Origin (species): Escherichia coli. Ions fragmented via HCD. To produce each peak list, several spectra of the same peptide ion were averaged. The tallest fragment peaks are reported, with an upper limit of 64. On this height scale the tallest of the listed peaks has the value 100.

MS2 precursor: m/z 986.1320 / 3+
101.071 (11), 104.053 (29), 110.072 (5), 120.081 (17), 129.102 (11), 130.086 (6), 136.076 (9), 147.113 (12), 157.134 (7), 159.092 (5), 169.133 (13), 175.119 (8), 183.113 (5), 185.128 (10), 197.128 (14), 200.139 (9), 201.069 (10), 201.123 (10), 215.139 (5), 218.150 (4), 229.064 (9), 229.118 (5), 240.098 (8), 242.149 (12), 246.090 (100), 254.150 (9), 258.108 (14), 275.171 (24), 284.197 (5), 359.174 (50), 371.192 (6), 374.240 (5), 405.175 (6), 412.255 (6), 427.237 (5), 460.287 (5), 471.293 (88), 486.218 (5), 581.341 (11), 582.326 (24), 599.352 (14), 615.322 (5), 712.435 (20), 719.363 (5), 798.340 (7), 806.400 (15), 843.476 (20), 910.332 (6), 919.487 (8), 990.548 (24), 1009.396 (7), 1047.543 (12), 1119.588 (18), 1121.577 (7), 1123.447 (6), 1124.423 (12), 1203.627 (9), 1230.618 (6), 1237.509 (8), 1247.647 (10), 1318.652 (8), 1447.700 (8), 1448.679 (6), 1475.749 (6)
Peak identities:
- immonium Q, 101.07
- immonium M, 104.05
- immonium H, 110.07
- immonium F, 120.08
- y1-H2O, 129.10
- y1-NH3, 130.09
- y1, 147.11
- int. PV-CO, 169.13
- int. PV, 197.13
- y2-H2O, 200.14
- y2-NH3, 201.12
- y2, 218.15
- b2-NH3, 229.06
- int. IN[+0.9840], 229.12
- int. QE-H2O, 240.10
- int. IQ, 242.15
- b2, 246.09
- int. PVG, 254.15
- int. QE, 258.11
- y3, 275.17
- b3, 359.17
- int. IQE, 371.19
- y4, 374.24
- int. QEF, 405.18
- y5, 471.29
- int. DIQE, 486.22
- y6-NH3, 582.33
- y6, 599.35
- y11-H2O++, 615.32
- y7, 712.44
- y8, 843.48
- y9, 990.55
- y10, 1119.59
- y11-NH3, 1230.62
- y11, 1247.65
- y13, 1475.75
Putative peptide: MNIIN[+0.9840]GGEHADN[+0.9840]NVDIQEFMIQPVGAK [45%]; MNIIN[+0.9840]GGEHADNN[+0.9840]VDIQEFMIQPVGAK [45%]; MNIINGGEHADN[+0.9840]N[+0.9840]VDIQEFMIQPVGAK [10%]
Organism: Escherichia coli